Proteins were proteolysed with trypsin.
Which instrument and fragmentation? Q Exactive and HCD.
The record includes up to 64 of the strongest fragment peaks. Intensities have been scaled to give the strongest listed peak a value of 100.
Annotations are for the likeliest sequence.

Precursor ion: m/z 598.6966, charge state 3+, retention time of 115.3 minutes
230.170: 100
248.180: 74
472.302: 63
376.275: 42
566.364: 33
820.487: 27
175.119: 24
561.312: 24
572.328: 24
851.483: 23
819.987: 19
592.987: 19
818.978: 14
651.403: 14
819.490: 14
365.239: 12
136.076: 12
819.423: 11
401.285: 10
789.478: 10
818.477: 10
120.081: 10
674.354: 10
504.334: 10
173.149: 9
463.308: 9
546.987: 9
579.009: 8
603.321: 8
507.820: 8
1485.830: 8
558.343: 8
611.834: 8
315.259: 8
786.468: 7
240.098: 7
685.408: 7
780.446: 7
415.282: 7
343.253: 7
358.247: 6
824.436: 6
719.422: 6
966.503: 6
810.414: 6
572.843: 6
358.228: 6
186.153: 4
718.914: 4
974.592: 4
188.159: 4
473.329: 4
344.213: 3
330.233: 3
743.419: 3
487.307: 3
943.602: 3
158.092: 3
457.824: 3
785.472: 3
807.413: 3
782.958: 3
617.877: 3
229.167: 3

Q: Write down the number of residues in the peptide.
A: Peptide length = 9 residues.

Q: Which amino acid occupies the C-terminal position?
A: Residue: lysine (K).

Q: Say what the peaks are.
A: 376.275 -> y1; 504.334 -> y2; 651.403 -> y3; 780.446 -> y4; 851.483 -> y5; 966.503 -> y6; 358.228 -> b1; 358.247 -> b2^2+; 943.602 -> b4; 472.302 -> b4^2+; 507.820 -> b5^2+; 487.307 -> y2-NH3; 330.233 -> a1; 120.081 -> Imm-F; 230.170 -> intact tag

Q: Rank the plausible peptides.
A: (+229.16)-QK(+229.16)LDAEFQK(+229.16) [0.99]

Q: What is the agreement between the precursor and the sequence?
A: Error in ppm: +1.3 (calculated m/z 598.6958).

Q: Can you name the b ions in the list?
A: b1, b2, b4 and b5.

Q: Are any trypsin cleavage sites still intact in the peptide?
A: 1 missed: after K2.